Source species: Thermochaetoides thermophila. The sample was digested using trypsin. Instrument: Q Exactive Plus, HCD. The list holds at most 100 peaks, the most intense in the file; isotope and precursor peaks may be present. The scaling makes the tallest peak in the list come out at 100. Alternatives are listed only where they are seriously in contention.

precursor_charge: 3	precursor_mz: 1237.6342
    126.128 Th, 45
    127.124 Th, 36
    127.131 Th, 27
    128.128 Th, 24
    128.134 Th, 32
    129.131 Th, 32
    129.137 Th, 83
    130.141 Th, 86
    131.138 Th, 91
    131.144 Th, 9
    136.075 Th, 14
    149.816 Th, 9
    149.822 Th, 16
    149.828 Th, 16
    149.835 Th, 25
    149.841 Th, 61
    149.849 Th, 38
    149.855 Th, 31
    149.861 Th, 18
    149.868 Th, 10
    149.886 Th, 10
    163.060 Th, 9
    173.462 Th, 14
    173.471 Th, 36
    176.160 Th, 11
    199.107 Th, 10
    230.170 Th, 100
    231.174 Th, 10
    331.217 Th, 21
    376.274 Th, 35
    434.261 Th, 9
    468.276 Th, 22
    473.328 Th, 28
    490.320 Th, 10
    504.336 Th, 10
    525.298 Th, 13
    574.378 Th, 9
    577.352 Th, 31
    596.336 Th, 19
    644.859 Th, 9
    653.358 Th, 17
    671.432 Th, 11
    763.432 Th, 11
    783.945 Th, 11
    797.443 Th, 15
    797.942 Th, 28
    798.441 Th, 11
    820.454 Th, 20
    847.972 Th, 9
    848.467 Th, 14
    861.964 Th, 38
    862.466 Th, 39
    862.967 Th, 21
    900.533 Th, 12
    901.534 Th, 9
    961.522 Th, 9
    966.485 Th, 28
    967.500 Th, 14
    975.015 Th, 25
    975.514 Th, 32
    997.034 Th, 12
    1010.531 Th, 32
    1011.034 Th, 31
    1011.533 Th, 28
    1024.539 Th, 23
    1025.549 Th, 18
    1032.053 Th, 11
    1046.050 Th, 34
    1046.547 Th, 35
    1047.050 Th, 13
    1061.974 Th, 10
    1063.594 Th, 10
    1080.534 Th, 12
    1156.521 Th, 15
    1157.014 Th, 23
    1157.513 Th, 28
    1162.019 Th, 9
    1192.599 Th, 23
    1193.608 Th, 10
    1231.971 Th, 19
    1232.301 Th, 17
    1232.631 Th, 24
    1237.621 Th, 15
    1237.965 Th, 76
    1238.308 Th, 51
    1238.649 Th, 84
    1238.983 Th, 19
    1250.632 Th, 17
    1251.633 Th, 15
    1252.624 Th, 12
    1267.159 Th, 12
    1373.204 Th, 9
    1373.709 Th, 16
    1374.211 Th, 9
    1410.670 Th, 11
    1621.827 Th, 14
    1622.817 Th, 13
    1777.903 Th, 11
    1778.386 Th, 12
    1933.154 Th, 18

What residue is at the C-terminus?
Residue: lysine (K).

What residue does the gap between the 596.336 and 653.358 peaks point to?
Between the peaks lies a gap of 57.022, matching glycine (G), for which the residue mass is 57.021.

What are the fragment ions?
376.274: y1
490.320: y2
577.352: y3
763.432: y4
820.454: y5
1024.539: y7
1373.204: y21²⁺
331.217: b1
468.276: b2
525.298: b3
596.336: b4
653.358: b5
966.485: b8
1080.534: b9
797.443: b12²⁺
861.964: b13²⁺
975.015: b15²⁺
1010.531: b16²⁺
1046.050: b17²⁺
1231.971: prec-NH3³⁺
230.170: whole tag
126.128: reporter ion
127.124: reporter ion
127.131: reporter ion
128.128: reporter ion
128.134: reporter ion
129.131: reporter ion
129.137: reporter ion
130.141: reporter ion
131.138: reporter ion
131.144: reporter ion
231.174: whole tag M+1
797.942: b12²⁺ M+1
798.441: b12²⁺ M+2
862.466: b13²⁺ M+1
862.967: b13²⁺ M+2
975.514: b15²⁺ M+1
1011.034: b16²⁺ M+1
1011.533: b16²⁺ M+2
1025.549: y7 M+1
1046.547: b17²⁺ M+1
1047.050: b17²⁺ M+2
1232.301: prec-NH3³⁺ M+1
1232.631: prec-NH3³⁺ M+2
1373.709: y21²⁺ M+1
1374.211: y21²⁺ M+2

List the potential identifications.
[+229.1629]-THGAGPTDNVGK[+229.1629]EPEAAPIEEQGFGWSNK[+229.1629]
Assignment confidence: near certain, 99%